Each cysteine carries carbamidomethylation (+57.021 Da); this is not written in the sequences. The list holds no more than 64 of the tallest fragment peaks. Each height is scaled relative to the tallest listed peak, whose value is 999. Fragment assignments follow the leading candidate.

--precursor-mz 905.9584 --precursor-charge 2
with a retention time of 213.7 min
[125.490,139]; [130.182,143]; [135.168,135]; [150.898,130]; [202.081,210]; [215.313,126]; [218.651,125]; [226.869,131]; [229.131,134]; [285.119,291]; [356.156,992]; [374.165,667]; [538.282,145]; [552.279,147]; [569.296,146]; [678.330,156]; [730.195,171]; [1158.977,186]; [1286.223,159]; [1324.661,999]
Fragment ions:
1324.661 y12
202.081 b2
374.165 b4
285.119 b3-H2O
356.156 b4-H2O
ID: NSTAIPTGTIGFNYAQR
How sure: tentative, 60%
Also possible: none found

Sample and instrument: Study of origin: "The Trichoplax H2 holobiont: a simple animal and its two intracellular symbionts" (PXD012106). Sample: Trichoplax sp. H2. Sample details: material: whole animals. Peptides were produced with trypsin as the protease. Mass spectrometer Q Exactive, fragmentation HCD.